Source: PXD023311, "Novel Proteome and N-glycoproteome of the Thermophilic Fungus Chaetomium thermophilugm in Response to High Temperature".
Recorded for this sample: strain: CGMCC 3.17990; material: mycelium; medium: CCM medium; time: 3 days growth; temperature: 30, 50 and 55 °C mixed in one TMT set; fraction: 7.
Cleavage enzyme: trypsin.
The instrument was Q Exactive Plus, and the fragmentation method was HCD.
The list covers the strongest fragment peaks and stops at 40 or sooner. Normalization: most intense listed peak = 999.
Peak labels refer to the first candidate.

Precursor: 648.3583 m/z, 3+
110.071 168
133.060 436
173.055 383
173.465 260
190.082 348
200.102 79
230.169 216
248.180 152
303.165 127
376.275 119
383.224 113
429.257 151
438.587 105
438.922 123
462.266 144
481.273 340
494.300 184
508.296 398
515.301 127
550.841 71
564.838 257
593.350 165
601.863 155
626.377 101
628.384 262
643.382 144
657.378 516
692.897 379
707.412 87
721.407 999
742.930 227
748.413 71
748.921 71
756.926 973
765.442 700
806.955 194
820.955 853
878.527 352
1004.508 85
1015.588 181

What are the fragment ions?
133.060 (y1), 190.082 (y2), 303.165 (y3), 515.301 (b3), 628.384 (b4), 765.442 (b5), 383.224 (b5²⁺), 878.527 (b6), 1015.588 (b7), 508.296 (b7²⁺), 564.838 (b8²⁺), 593.350 (b9²⁺), 657.378 (b10²⁺), 692.897 (b11²⁺), 721.407 (b12²⁺), 756.926 (b13²⁺), 820.955 (b14²⁺), 173.055 (y2-NH3), 748.413 (b13-NH3²⁺), 200.102 (internal QA), 110.071 (immonium H), 230.169 (intact tag), 748.921 (b13-NH3²⁺ isotope)

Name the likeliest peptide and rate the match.
(+229.16)-GEVIHIHLGQAGAQLGN (confident)

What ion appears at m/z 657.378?
Identity of m/z 657.378: b10²⁺ - the first 10 residues (GEVIHIHLGQ), charge 2+.

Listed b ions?
b3, b4, b5, b6, b7, b8, b9, b10, b11, b12, b13 and b14.

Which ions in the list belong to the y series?
y1, y2 and y3.